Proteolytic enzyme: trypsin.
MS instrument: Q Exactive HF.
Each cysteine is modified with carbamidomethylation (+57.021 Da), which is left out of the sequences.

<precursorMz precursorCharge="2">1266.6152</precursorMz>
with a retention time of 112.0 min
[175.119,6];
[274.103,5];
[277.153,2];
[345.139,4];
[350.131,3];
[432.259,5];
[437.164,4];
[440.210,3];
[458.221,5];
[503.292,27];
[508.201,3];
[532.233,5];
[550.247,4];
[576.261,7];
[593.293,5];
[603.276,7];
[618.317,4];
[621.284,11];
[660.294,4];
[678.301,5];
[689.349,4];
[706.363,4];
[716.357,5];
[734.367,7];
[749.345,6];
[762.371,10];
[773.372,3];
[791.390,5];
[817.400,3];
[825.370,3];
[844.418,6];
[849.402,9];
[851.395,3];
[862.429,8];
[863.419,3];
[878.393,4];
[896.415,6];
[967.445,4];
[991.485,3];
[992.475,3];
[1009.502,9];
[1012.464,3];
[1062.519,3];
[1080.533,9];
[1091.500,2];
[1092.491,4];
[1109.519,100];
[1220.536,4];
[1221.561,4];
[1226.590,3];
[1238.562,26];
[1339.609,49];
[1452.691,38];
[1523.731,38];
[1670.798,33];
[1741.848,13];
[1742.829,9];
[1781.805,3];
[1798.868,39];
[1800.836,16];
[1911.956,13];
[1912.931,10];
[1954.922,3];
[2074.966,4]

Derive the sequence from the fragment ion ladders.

Precursor record: m/z 1266.6152 | charge 2+ | neutral mass 2531.216 Da.

y series, read from the C-terminus, beginning at water plus a proton (19.018):
y1 175.119: +156.101 = R
y 432.259: +257.140 = a gap that may be E + K, or R + T (this step gives no order)
y 503.292: +71.033 = A
y 618.317: +115.025 = D
y 762.371: +144.054 = a gap that may be G + S (this step gives no order)
y 849.402: +87.031 = S
y 1012.464: +163.062 = Y
y 1109.519: +97.055 = P
y 1238.562: +129.043 = E
y 1339.609: +101.047 = T
y 1452.691: +113.082 = L/I
y 1523.731: +71.040 = A
y 1670.798: +147.067 = F
y 1741.848: +71.050 = A
y 1798.868: +57.020 = G
y 1911.956: +113.088 = L/I
From the final y ion to the whole peptide (MH+): 620.27 = a gap, left open

b ladder from the N-terminus, baseline proton = 1.007:
b 458.221: +457.214 = a gap, left open
b 621.284: +163.063 = Y
b 734.367: +113.083 = L/I
b 791.390: +57.023 = G
b 862.429: +71.039 = A
b 1009.502: +147.073 = F
b 1080.533: +71.031 = A

The steps fix [gap 457.214]YLGAFALTEPYS[gap 144.054]DA[gap 257.140]R, where a mass stands for residues that they leave open. L = Leu or Ile.

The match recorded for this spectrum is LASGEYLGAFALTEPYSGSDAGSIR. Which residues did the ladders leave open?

- LASGE: calculated 457.217, observed 457.214
- GS: calculated 144.053, observed 144.054
- GSI: calculated 257.138, observed 257.140
Peptide mass: 2531.218 Da (calculated).

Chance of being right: 99%
Ions assigned: y1 (175.119) | internal SGE (274.103) | internal YL (277.153) | internal ASGE (345.139) | internal GEY (350.131) | y4 (432.259) | internal SGEY (437.164) | b5-H2O (440.210) | b5 (458.221) | y5 (503.292) | a6 (593.293) | b6-H2O (603.276) | y6 (618.317) | b6 (621.284) | b7-H2O (716.357) | b7 (734.367) | y8 (762.371) | b8-H2O (773.372) | b8 (791.390) | b9-H2O (844.418) | y9 (849.402) | b9 (862.429) | b10-H2O (991.485) | b10 (1009.502) | y10 (1012.464) | b11-H2O (1062.519) | b11 (1080.533) | y11-H2O (1091.500) | y11-NH3 (1092.491) | y11 (1109.519) | y12 (1238.562) | y13 (1339.609) | y14 (1452.691) | y15 (1523.731) | y16 (1670.798) | y17 (1741.848) | y18 (1798.868) | y19 (1911.956)